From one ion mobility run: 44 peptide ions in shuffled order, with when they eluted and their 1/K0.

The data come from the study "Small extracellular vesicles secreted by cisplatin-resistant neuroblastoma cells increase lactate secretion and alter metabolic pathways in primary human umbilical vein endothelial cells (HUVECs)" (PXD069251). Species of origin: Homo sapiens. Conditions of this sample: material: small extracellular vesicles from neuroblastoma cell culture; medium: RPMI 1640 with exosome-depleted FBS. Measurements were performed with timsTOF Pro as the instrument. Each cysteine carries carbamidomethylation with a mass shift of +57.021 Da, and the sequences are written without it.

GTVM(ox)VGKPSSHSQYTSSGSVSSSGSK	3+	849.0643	11.1	0.969
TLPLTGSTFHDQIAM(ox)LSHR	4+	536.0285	34.1	0.832
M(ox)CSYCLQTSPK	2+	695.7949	16.3	0.977
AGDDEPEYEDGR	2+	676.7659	11.8	0.927
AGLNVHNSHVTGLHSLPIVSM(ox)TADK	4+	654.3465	26.8	0.921
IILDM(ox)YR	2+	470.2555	27.9	0.830
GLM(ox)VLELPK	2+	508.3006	35.5	0.838
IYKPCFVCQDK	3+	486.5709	19.6	0.791
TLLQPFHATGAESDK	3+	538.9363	24.3	0.803
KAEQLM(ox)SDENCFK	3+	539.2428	13.5	0.758
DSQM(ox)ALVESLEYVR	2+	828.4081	41.2	1.053
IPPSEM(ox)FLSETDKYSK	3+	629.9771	27.7	0.885
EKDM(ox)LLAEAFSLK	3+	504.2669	38.2	0.799
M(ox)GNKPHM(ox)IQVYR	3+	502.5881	9.8	0.806
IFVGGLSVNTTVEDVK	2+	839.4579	39.3	1.070
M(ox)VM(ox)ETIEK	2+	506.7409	10.9	0.839
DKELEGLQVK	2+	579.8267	18.7	0.899
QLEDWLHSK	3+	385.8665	25.1	0.716
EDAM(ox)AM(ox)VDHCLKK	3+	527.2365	11.2	0.764
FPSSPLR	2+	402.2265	21.0	0.748
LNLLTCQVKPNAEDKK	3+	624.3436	20.0	0.858
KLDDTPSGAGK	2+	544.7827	9.1	0.846
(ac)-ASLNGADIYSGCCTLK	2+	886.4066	31.2	1.080
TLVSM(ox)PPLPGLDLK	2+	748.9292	42.8	0.996
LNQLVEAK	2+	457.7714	14.8	0.826
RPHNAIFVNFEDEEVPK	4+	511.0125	29.6	0.822
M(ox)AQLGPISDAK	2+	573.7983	19.1	0.901
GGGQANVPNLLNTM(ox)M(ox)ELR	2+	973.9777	34.8	1.140
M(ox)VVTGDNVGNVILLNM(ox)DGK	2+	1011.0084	36.4	1.130
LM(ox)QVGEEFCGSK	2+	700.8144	19.8	0.951
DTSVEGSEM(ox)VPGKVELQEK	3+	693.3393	22.3	0.962
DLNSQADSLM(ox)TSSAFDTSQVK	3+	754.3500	32.5	0.989
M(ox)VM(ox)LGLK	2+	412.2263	20.0	0.757
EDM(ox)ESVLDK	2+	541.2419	14.3	0.855
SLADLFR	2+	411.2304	38.6	0.762
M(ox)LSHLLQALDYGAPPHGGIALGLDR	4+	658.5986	43.6	0.924
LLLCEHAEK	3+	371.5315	14.1	0.722
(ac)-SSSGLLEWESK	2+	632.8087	36.0	0.902
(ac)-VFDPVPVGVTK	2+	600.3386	43.2	0.905
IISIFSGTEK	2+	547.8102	32.6	0.858
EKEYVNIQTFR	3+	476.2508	24.2	0.790
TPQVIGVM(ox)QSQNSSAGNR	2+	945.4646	17.6	1.090
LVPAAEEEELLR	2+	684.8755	33.2	0.990
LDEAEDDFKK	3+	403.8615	12.5	0.730